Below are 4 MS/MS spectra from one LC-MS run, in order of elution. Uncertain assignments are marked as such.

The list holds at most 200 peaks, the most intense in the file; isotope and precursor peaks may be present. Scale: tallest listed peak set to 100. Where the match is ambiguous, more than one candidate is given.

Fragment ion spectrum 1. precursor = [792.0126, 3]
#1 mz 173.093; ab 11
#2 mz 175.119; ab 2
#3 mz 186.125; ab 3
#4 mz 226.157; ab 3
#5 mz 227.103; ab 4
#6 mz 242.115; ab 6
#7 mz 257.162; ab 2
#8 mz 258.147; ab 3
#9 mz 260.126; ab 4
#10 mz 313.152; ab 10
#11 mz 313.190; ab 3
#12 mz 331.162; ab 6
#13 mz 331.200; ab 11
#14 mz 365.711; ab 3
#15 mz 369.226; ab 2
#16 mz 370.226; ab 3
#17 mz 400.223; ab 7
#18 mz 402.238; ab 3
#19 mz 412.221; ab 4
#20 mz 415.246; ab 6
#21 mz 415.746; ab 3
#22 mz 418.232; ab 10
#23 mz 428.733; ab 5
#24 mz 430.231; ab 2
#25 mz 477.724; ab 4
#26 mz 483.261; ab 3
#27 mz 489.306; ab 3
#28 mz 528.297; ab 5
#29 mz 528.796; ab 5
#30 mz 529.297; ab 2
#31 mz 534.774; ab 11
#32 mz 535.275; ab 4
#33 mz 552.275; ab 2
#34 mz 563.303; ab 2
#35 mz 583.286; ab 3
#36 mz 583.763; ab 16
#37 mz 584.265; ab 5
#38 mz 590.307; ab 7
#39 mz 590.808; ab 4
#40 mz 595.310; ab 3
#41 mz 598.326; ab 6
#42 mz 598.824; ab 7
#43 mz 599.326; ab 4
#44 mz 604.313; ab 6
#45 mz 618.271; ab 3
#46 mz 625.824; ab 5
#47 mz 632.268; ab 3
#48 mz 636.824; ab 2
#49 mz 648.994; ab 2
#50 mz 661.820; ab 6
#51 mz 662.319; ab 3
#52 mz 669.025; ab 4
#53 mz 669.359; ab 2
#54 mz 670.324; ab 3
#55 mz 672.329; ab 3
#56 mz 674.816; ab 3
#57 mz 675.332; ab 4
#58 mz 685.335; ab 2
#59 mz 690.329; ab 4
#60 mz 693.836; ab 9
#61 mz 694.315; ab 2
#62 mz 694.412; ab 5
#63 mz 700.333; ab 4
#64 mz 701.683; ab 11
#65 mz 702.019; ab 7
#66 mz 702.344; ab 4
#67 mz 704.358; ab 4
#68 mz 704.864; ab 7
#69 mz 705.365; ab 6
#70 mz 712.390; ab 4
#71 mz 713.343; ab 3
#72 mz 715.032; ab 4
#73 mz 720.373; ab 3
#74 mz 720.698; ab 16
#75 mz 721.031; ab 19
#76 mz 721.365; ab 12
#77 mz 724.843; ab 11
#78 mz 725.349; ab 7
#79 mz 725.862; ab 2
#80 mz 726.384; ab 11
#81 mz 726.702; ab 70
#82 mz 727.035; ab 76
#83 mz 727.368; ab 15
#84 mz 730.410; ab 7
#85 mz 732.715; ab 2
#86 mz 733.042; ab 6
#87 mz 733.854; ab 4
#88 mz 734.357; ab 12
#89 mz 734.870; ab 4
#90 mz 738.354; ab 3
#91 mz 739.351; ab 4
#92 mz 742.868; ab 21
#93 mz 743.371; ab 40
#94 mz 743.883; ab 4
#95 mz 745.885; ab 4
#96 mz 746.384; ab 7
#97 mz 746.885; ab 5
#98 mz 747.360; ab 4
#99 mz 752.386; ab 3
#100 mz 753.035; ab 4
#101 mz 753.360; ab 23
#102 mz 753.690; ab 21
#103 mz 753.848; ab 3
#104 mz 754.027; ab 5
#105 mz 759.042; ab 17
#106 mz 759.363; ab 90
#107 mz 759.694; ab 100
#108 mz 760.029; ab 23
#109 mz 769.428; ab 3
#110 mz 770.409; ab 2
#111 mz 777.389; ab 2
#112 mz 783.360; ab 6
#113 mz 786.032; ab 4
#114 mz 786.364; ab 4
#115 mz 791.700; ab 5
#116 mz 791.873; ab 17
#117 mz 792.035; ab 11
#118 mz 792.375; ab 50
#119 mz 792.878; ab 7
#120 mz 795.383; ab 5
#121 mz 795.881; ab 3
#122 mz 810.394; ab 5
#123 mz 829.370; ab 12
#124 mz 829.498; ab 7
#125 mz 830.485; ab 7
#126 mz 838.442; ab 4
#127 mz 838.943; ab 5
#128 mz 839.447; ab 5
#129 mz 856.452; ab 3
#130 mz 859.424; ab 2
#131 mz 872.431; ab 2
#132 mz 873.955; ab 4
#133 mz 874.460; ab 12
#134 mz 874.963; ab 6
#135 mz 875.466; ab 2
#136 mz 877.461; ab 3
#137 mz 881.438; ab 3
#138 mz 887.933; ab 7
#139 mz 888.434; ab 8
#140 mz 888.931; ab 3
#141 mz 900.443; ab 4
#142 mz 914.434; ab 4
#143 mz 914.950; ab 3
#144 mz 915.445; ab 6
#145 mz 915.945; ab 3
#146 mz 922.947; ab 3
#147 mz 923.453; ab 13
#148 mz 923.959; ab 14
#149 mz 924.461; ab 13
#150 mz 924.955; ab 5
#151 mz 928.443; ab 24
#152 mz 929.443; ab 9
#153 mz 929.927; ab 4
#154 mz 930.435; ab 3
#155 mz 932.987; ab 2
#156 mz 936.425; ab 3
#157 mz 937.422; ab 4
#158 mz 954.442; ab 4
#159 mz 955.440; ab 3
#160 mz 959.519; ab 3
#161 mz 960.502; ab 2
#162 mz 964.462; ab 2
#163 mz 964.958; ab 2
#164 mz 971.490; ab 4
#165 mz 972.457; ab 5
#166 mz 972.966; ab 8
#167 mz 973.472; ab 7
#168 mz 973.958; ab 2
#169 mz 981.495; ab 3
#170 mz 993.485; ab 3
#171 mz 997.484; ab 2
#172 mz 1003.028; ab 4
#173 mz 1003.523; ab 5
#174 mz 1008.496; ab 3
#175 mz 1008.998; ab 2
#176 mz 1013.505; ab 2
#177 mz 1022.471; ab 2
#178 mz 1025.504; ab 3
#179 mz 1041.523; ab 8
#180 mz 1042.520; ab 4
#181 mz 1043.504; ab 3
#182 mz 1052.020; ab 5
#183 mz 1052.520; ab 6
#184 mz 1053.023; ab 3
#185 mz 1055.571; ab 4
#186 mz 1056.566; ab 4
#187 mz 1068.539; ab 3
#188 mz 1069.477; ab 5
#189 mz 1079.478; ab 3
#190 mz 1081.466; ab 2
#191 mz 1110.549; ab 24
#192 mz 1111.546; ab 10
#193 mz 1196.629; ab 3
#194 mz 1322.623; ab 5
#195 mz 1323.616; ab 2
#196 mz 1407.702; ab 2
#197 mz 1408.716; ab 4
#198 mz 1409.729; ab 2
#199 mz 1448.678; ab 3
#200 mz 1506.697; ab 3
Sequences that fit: {"SPERTEEVLS(ph)PDGS(ph)PSKSPSK": "moderate, 70%", "SPERTEEVLS(ph)PDGSPS(ph)KSPSK": "very weak, 10%", "SPERTEEVLS(ph)PDGSPSKS(ph)PSK": "very weak, 10%"}
Species: Mus musculus
Fragment matches, taking the likeliest candidate:
331.20,y3
418.23,y4
730.41,y7
365.71,y7^2+
954.44,y9
477.72,y9^2+
1069.48,y10
583.76,y11^2+
700.33,b6
829.37,b7
928.44,b8
1041.52,b9
313.19,y3-H2O
400.22,y4-H2O
712.39,y7-H2O
856.45,y9-H3PO4
936.43,y9-H2O
937.42,y9-NH3
428.73,y9-H3PO4^2+
971.49,y10-H3PO4
1068.54,y11-H3PO4
534.77,y11-H3PO4^2+
618.27,y12-H3PO4^2+
674.82,y13-H3PO4^2+
1110.55,b10-H3PO4
604.31,b11-H3PO4^2+
1322.62,b12-H3PO4
661.82,b12-H3PO4^2+
690.33,b13-H3PO4^2+
929.93,b17-H3PO4^2+
759.36,p-H3PO4^3+
535.28,y11-H3PO4^2+ iso1
584.27,y11^2+ iso1
662.32,b12-H3PO4^2+ iso1
759.69,p-H3PO4^3+ iso1
760.03,p-H3PO4^3+ iso2
929.44,b8 iso1
930.44,b17-H3PO4^2+ iso1
955.44,y9 iso1
1042.52,b9 iso1
1111.55,b10-H3PO4 iso1
1323.62,b12-H3PO4 iso1

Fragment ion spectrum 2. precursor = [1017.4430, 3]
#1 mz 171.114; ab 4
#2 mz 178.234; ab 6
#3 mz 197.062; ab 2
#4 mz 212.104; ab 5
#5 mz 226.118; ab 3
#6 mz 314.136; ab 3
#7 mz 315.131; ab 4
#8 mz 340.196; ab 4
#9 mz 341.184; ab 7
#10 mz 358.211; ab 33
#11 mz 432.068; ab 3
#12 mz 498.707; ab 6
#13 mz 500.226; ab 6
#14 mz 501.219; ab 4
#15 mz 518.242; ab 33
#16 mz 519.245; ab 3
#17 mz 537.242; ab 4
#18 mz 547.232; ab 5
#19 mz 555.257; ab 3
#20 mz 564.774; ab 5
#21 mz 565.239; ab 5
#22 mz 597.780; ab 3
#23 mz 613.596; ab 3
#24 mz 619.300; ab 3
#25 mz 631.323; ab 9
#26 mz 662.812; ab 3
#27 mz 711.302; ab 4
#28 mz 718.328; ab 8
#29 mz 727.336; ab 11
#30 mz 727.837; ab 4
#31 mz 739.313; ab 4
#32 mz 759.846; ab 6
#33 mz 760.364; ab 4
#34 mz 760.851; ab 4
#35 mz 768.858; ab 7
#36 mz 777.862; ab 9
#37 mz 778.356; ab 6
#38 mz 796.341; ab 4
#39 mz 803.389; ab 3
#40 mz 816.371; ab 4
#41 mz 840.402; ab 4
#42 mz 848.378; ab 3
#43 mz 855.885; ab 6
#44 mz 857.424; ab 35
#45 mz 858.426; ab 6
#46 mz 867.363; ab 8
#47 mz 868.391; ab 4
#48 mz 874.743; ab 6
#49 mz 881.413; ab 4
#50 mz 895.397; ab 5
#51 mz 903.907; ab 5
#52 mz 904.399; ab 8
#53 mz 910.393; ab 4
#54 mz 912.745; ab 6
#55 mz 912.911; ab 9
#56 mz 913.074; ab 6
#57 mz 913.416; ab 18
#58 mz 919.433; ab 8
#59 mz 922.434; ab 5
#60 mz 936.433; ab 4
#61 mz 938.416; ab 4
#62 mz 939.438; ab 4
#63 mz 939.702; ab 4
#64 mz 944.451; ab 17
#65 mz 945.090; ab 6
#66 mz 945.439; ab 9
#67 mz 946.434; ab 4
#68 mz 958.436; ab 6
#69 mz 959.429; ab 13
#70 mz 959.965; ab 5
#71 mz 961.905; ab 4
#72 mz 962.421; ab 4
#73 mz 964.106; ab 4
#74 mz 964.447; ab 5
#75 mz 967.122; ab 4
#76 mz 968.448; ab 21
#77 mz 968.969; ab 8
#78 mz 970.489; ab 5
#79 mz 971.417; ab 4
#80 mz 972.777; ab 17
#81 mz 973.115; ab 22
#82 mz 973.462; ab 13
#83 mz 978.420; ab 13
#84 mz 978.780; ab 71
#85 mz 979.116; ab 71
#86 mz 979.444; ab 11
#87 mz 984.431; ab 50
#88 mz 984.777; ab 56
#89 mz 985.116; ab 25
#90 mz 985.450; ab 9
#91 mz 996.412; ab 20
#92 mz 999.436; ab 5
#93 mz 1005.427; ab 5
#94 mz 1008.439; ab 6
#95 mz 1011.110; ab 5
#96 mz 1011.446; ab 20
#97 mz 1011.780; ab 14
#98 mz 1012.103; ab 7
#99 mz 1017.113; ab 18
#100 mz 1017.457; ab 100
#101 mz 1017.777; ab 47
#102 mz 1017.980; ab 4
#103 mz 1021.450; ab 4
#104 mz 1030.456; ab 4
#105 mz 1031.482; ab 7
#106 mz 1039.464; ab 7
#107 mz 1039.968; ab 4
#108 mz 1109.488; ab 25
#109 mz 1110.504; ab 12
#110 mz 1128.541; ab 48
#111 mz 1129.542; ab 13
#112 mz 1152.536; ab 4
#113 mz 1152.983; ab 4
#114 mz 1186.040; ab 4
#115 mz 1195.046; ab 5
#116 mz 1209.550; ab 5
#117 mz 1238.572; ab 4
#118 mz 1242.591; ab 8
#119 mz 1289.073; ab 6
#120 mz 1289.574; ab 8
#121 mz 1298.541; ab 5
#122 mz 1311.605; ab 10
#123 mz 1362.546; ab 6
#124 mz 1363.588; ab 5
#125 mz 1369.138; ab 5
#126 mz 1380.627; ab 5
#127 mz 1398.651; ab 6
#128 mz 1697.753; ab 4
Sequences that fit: {"TPDGGHSSQEIKSETSS(ph)NPSSPEIC(cam)PNK": "moderate, 70%", "TPDGGHSSQEIKSETS(ph)SNPSSPEIC(cam)PNK": "very weak, 25%"}
Species: Mus musculus
Fragment matches, taking the likeliest candidate:
358.21,y3
518.24,y4
631.32,y5
760.36,y6
857.42,y7
944.45,y8
1031.48,y9
1128.54,y10
564.77,y10^2+
1242.59,y11
971.42,y17^2+
913.07,y25^3+
314.14,b3
565.24,b6
739.31,b8
867.36,b9
996.41,b10
498.71,b10^2+
1109.49,b11
555.26,b11^2+
619.30,b12^2+
662.81,b13^2+
727.34,b14^2+
777.86,b15^2+
961.91,b18^2+
341.18,y3-NH3
501.22,y4-NH3
840.40,y7-NH3
1311.61,y12-H3PO4
1398.65,y13-H3PO4
922.43,y17-H3PO4^2+
962.42,y17-H2O^2+
547.23,b6-H2O
718.33,b14-H2O^2+
768.86,b15-H2O^2+
855.89,b17-H3PO4^2+
912.91,b18-H3PO4^2+
171.11,a2
537.24,a6
1011.45,p-H2O^3+
212.10,int NP
519.25,y4 iso1
727.84,b14^2+ iso1
858.43,y7 iso1
913.42,y25^3+ iso1
1011.78,p-H2O^3+ iso1
1129.54,y10 iso1

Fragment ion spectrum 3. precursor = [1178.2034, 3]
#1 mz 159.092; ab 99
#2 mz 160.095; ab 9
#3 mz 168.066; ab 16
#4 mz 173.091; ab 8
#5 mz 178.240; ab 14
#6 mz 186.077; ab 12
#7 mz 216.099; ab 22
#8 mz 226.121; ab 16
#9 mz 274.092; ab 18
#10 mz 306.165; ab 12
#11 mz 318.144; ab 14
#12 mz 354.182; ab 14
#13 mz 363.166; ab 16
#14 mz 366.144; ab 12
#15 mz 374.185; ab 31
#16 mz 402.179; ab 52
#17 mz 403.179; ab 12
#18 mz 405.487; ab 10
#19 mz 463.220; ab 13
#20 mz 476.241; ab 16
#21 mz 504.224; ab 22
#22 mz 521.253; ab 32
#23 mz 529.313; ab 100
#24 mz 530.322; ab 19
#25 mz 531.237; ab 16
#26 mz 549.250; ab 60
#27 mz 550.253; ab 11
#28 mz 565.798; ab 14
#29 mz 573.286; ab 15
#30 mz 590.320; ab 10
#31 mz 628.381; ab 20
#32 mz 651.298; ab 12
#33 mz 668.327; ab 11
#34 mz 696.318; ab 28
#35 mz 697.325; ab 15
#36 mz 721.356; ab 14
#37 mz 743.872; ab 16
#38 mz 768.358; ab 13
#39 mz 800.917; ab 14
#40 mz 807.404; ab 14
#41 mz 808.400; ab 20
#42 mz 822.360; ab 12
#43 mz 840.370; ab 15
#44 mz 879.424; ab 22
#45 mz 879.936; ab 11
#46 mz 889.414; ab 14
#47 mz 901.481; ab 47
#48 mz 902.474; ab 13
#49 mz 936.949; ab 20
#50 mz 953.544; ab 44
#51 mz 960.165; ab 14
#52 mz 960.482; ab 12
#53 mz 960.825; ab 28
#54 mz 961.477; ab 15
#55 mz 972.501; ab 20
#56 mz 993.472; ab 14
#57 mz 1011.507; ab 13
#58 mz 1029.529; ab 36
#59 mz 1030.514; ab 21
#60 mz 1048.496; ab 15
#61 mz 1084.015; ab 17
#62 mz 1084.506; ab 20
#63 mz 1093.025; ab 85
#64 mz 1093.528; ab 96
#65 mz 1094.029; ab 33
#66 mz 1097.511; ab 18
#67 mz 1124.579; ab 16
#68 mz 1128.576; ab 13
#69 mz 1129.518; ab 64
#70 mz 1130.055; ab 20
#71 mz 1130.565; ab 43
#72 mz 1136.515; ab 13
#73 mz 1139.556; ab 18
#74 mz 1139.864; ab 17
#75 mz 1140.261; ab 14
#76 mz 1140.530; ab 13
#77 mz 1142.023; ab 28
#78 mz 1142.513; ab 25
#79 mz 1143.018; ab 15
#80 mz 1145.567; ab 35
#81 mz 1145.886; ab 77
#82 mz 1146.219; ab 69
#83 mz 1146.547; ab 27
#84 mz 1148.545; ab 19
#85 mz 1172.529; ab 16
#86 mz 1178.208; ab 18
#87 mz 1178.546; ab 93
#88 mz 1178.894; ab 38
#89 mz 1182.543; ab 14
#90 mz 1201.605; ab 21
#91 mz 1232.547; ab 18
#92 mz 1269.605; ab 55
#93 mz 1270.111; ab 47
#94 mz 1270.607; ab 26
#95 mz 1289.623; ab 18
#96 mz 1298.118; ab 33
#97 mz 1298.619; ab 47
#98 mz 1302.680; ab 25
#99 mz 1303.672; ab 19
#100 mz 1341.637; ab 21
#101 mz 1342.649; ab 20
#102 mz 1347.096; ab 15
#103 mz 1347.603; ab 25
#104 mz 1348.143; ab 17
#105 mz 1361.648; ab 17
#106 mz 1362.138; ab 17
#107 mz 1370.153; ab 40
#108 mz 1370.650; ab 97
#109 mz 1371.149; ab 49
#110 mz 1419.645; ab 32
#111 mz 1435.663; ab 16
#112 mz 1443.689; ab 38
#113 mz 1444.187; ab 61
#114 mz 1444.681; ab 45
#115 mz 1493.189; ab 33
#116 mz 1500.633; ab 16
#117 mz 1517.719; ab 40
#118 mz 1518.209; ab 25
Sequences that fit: {"SGAWFFGSGPQQPSQDGTLS(ph)DTATGAGSEVPREK": "strong, 85%", "SGAWFFGSGPQQPSQDGT(ph)LSDTATGAGSEVPREK": "very weak, 5%"}
Intensity explained: 55%
Bonds covered: 14 of 33
Species: Mus musculus
Fragment matches, taking the likeliest candidate:
529.31,y4
628.38,y5
901.48,y8
972.50,y9
1029.53,y10
1130.57,y11
565.80,y11^2+
1201.61,y12
1302.68,y13
1142.02,y22^2+
1347.10,y26^2+
216.10,b3
402.18,b4
549.25,b5
696.32,b6
840.37,b8
1011.51,y10-H2O
743.87,y15-H3PO4^2+
879.42,y18-H3PO4^2+
936.95,y19-H3PO4^2+
1093.03,y22-H3PO4^2+
1269.61,y25-H3PO4^2+
1298.12,y26-H3PO4^2+
1341.64,y27-H3PO4^2+
1370.15,y28-H3PO4^2+
1443.69,y29-H3PO4^2+
531.24,b5-H2O
822.36,b8-H2O
1232.55,b12-H2O
374.19,a4
521.25,a5
668.33,a6
1172.53,p-NH3^3+
173.09,int TA
226.12,int PQ
159.09,imm(W)
160.10,imm(W) iso1
403.18,b4 iso1
550.25,b5 iso1
697.33,b6 iso1
1093.53,y22-H3PO4^2+ iso1
1094.03,y22-H3PO4^2+ iso2
1270.11,y25-H3PO4^2+ iso1
1270.61,y25-H3PO4^2+ iso2
1298.62,y26-H3PO4^2+ iso1
1303.67,y13 iso1
1347.60,y26^2+ iso1
1370.65,y28-H3PO4^2+ iso1
1371.15,y28-H3PO4^2+ iso2
1444.19,y29-H3PO4^2+ iso1
1444.68,y29-H3PO4^2+ iso2

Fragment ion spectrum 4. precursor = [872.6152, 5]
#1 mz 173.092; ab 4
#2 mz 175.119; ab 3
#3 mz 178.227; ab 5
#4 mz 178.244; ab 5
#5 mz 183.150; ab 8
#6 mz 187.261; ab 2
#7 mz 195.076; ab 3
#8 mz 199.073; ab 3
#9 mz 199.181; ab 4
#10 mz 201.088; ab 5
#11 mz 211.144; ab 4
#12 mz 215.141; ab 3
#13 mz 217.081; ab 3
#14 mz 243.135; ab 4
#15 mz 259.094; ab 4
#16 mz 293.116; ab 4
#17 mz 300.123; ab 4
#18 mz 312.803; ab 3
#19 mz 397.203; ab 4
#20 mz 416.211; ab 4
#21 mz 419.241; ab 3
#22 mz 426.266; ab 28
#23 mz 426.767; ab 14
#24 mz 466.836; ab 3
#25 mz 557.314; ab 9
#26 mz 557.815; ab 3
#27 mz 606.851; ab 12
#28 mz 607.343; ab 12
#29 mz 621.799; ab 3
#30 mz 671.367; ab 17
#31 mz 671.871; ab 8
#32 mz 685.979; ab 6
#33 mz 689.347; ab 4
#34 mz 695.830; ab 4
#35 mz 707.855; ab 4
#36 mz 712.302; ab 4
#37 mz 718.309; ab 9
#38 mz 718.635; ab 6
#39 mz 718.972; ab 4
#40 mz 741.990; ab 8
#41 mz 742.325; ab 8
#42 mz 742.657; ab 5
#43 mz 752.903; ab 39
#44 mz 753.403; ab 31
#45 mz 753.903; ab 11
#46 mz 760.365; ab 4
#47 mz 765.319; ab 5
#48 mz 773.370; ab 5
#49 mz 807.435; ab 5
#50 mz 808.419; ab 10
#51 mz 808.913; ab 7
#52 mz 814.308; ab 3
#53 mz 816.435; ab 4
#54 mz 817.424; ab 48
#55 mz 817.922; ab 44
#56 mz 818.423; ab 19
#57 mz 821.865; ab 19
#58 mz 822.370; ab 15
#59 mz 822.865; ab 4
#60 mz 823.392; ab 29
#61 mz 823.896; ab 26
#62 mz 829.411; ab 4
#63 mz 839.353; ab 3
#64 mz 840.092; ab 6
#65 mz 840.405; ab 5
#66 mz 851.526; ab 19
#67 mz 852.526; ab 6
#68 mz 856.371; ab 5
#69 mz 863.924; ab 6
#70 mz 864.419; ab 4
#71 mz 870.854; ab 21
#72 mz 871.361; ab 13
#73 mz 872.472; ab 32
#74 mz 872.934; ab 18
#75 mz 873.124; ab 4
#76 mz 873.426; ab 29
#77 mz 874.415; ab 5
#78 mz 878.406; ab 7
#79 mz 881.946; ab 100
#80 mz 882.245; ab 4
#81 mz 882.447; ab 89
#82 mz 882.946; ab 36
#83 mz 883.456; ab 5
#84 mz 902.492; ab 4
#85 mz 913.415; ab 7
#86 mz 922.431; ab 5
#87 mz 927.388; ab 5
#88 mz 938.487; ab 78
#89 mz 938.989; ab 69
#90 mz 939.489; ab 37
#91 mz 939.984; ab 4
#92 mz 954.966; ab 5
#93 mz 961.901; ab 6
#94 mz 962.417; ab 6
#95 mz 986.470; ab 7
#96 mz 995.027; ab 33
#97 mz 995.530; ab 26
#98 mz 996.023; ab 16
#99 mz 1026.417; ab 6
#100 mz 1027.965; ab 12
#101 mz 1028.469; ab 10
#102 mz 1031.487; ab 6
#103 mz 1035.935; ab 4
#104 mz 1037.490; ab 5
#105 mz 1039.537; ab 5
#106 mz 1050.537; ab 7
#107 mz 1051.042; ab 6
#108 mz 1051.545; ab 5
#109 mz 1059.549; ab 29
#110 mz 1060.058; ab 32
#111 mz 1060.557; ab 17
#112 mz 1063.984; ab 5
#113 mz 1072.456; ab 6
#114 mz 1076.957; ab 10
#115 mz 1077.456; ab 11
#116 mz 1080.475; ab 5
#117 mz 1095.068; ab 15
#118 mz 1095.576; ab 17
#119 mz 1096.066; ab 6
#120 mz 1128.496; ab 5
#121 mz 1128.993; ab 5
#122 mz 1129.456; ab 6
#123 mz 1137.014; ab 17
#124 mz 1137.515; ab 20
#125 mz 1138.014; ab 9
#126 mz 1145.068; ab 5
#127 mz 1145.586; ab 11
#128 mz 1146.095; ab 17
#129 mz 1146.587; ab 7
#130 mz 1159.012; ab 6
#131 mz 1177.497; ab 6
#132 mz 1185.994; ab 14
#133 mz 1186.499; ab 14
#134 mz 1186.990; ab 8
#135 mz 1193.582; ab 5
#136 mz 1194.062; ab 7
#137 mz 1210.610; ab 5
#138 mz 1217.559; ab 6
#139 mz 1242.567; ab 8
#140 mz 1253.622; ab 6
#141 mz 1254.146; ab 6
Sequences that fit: {"LPPIHQFS(ph)IES(ph)DTDLSETAELIEEYEVFDPTRPRPK": "weak, 60%", "LPPIHQFS(ph)IESDT(ph)DLSETAELIEEYEVFDPTRPRPK": "very weak, 20%", "LPPIHQFSIES(ph)DT(ph)DLSETAELIEEYEVFDPTRPRPK": "very weak, 5%"}
Species: Mus musculus
Fragment matches, taking the likeliest candidate:
851.53,y7
426.27,y7^2+
557.31,y9^2+
606.85,y10^2+
671.37,y11^2+
752.90,y12^2+
817.42,y13^2+
881.95,y14^2+
938.49,y15^2+
995.03,y16^2+
1059.55,y17^2+
1095.07,y18^2+
1145.59,y19^2+
1253.62,y21^2+
211.14,b2
621.80,b10^2+
870.85,b14^2+
927.39,b15^2+
1185.99,b20^2+
808.42,y13-H2O^2+
1050.54,y17-H2O^2+
816.44,b7-NH3
902.49,b8-H3PO4
821.87,b14-H3PO4^2+
878.41,b15-H3PO4^2+
961.90,b16-H2O^2+
1026.42,b17-H2O^2+
1076.96,b18-H2O^2+
1137.01,b20-H3PO4^2+
1177.50,b20-NH3^2+
183.15,a2
173.09,int TA
199.07,int DT-H2O
201.09,int AE
215.14,int IE-CO
217.08,int DT
243.14,int IE
259.09,int EE
293.12,int EY
426.77,y7^2+ iso1
557.82,y9^2+ iso1
671.87,y11^2+ iso1
753.40,y12^2+ iso1
753.90,y12^2+ iso2
817.92,y13^2+ iso1
818.42,y13^2+ iso2
822.37,b14-H3PO4^2+ iso1
822.87,b14-H3PO4^2+ iso2
852.53,y7 iso1
871.36,b14^2+ iso1
882.45,y14^2+ iso1
882.95,y14^2+ iso2
938.99,y15^2+ iso1
939.49,y15^2+ iso2
939.98,y15^2+ iso3
995.53,y16^2+ iso1
996.02,y16^2+ iso2
1051.04,y17-H2O^2+ iso1
1051.55,y17-H2O^2+ iso2
1060.06,y17^2+ iso1
1060.56,y17^2+ iso2
1077.46,b18-H2O^2+ iso1
1095.58,y18^2+ iso1
1137.52,b20-H3PO4^2+ iso1
1138.01,b20-H3PO4^2+ iso2
1146.10,y19^2+ iso1
1146.59,y19^2+ iso2
1186.50,b20^2+ iso1
1186.99,b20^2+ iso2

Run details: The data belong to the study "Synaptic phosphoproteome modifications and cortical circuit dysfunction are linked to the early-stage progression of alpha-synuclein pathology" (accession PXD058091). Origin (species): Mus musculus. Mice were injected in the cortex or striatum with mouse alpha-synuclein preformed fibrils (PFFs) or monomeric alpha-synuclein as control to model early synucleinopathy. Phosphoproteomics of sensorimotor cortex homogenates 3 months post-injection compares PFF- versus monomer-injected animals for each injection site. The peptides come from proteins digested with trypsin. MS2 spectra: HCD, acquired on Orbitrap Fusion Lumos.